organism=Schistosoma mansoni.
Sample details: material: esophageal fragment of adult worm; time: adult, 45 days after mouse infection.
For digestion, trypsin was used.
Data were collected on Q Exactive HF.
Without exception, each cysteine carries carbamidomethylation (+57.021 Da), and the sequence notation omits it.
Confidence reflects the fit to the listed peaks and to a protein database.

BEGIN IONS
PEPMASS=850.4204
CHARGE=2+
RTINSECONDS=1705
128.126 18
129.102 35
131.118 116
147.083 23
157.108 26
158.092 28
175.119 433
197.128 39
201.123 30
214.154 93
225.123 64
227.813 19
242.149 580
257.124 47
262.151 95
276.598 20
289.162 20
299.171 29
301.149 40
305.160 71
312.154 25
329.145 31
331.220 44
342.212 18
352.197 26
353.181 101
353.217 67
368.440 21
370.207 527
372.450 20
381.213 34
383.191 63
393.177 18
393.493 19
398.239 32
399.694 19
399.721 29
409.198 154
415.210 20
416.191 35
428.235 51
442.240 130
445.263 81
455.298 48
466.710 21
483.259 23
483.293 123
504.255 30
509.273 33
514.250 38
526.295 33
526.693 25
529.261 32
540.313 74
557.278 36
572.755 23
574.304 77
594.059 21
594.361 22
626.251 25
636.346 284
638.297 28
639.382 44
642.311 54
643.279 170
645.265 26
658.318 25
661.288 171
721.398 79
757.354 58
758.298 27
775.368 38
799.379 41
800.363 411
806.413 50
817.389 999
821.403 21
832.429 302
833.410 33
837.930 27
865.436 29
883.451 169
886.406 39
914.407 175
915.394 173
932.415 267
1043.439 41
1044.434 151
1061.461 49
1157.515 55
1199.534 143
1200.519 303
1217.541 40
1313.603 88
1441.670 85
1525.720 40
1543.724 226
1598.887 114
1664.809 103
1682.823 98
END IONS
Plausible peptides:
1. LQQIGVEN(+0.98)NEENRR | 99%
Calculated mass: 1698.8285 Da
Cleavages seen: 11 of 13
Protein's organism: Schistosoma mansoni
Precursor neutral mass: 1698.826 Da
Fragment annotation: y1-H2O (157.108) | y1-NH3 (158.092) | y1 (175.119) | a2 (214.154) | b2-NH3 (225.123) | b2 (242.149) | int QQ (257.124) | int QIG (299.171) | y2 (331.220) | a3 (342.212) | b3-H2O (352.197) | b3-NH3 (353.181) | b3 (370.207) | int QIGV (398.239) | y3-NH3 (428.235) | y3 (445.263) | a4 (455.298) | y7^2 (466.710) | b4 (483.293) | b5 (540.313) | y4-NH3 (557.278) | y4 (574.304) | b6 (639.382) | y6-H2O (799.379) | y6-NH3 (800.363) | y6 (817.389) | b8-H2O (865.436) | b8 (883.451) | y7-H2O (914.407) | y7-NH3 (915.394) | y7 (932.415) | y8-H2O (1043.439) | y8-NH3 (1044.434) | y8 (1061.461) | y10-H2O (1199.534) | y10-NH3 (1200.519) | y10 (1217.541) | y11-NH3 (1313.603) | y12-NH3 (1441.670) | b13 (1525.720)